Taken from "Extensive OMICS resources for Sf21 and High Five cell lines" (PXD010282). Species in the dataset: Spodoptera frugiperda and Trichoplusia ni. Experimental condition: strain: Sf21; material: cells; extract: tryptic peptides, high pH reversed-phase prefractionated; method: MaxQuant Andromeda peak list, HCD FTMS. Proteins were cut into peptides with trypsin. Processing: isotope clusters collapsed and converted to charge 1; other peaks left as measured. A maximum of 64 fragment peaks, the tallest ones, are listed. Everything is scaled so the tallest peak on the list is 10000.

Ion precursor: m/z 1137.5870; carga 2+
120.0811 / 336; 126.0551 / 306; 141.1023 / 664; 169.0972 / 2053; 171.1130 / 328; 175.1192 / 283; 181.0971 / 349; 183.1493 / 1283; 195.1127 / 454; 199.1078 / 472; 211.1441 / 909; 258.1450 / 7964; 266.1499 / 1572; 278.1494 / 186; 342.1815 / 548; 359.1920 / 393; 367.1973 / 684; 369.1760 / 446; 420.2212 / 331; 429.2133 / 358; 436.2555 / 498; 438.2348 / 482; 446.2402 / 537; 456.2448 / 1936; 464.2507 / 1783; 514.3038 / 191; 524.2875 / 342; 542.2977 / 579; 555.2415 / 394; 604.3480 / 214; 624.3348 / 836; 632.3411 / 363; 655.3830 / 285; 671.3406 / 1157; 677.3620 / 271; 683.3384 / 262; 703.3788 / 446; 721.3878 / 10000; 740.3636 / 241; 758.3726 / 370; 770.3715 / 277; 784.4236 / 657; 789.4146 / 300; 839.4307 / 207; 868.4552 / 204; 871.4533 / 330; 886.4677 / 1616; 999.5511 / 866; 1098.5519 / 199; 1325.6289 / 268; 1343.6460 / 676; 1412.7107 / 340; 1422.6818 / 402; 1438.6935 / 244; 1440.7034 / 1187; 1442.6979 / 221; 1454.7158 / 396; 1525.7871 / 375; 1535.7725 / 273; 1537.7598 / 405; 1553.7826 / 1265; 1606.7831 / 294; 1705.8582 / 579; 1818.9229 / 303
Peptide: IPPFSLESKPDENVPPAPTPAA, 99%
Mods: none
Calculated mass: 2273.1580 Da
Precursor mass error: +0.7 ppm
Share of listed intensity explained: 78%
Cleavages seen: 12 of 21
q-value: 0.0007
Source protein: Polymerase delta-interacting protein 2 isoform X1 (LOC118274445, A0A9R0DCM4)
Location: 329-350
Observed mass: 2273.159 Da
Residues the ladder does not order: I1-P2, P3-S5, P10-N13, P16-A17, P20-A22
Peaks accounted for: 258.1450: y3; 359.1920: y4; 456.2448: y5; 624.3348: y7; 721.3878: y8; 211.1441: b2; 542.2977: b5; 655.3830: b6; 784.4236: b7; 871.4533: b8; 999.5511: b9; 1454.7158: b13; 1553.7826: b14; 1818.9229: b17; 438.2348: y5-18; 703.3788: y8-18; 524.2875: b5-18; 1535.7725: b14-18; 183.1493: a2; 514.3038: a5; 1525.7871: a14; 141.1023: internal-PA-28; 169.0972: internal-PA; 171.1130: internal-PT-28; 181.0971: internal-PT-18; 195.1127: internal-PP; 199.1078: internal-PT; 266.1499: internal-PPA; 342.1815: internal-PPF; 367.1973: internal-PAPT; 429.2133: internal-PPFS; 464.2507: internal-PPAPT; 555.2415: internal-PDENV; 671.3406: internal-PPFSLE; 120.0811: Imm-F